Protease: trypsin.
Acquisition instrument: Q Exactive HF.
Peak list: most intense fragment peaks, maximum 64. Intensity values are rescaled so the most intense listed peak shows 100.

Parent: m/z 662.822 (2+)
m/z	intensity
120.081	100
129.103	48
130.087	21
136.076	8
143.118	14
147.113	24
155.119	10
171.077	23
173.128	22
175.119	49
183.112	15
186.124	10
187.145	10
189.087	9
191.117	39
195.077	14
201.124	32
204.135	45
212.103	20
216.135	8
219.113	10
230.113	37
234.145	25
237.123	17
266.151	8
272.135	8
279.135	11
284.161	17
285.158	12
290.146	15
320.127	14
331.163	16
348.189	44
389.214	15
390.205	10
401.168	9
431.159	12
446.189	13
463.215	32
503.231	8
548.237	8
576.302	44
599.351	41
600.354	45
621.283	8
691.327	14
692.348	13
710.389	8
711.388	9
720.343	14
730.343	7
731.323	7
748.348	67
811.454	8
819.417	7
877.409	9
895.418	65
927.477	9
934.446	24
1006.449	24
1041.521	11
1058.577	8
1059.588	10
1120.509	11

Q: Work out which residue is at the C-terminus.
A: Lysine, symbol K.

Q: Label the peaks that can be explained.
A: 147.113 [y1 +K]; 234.145 [y2 +S]; 348.189 [y3 +N]; 463.215 [y4 +D]; 576.302 [y5 +L]; 691.327 [y6 +D]; 748.348 [y7 +G]; 895.418 [y8 +F]; 201.124 [b2 +LS]; 129.103 [y1-H2O]; 130.087 [y1-NH3]; 216.135 [y2-H2O]; 331.163 [y3-NH3]; 446.189 [y4-NH3]; 730.343 [y7-H2O]; 877.409 [y8-H2O]; 1006.449 [y9-NH3]; 503.231 [y9-H2O²⁺]; 183.112 [b2-H2O]; 284.161 [b3-H2O]; 173.128 [a2]; 171.077 [ST-H2O internal]; 189.087 [ST internal]; 212.103 [TQ-H2O internal]; 230.113 [TQ internal]; 320.127 [FGD internal]; 401.168 [GDLD internal]; 120.081 [imm. F]

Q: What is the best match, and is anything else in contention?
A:
  LSTQFGDLDNSK (near certain, 99%)

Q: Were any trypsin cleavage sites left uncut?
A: Zero.

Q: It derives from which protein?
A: tRNA sulfurtransferase (thiI, B4EU34, Proteus mirabilis), residues 439 to 450.